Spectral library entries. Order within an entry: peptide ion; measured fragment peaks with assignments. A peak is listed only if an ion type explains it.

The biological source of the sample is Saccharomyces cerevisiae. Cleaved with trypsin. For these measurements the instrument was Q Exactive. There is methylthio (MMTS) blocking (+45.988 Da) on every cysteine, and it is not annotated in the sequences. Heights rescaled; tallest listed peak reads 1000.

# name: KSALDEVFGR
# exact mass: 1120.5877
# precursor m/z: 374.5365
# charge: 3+
| peak_mz | Relative | assignment |
| :-: | :-: | :-: |
| 84.044 | 78 | immonium E-H2O |
| 84.081 | 319 | immonium K-NH3 |
| 86.097 | 195 | immonium L/I |
| 88.039 | 63 | immonium D |
| 102.055 | 176 | immonium E |
| 112.086 | 16 | immonium R-NH3 |
| 120.081 | 405 | immonium F |
| 158.092 | 68 | y1-NH3 |
| 175.118 | 211 | y1 |
| 185.128 | 18 | internal AL |
| 190.107 | 21 | y3(2+) |
| 198.123 | 18 | b2-H2O |
| 199.106 | 17 | b2-NH3 |
| 215.113 | 88 | y2-NH3 |
| 232.139 | 292 | y2 |
| 245.075 | 65 | internal DE |
| 287.170 | 35 | b3 |
| 362.179 | 83 | y3-NH3 |
| 379.207 | 1000 | y3 |
| 400.254 | 70 | b4 |
| 478.275 | 175 | y4 |
| 497.272 | 35 | b5-H2O |
| 515.281 | 178 | b5 |
| 607.312 | 23 | y5 |
| 616.324 | 19 | a6 |
| 626.305 | 63 | b6-H2O |
| 644.320 | 199 | b6 |
END
Conf.: almost certain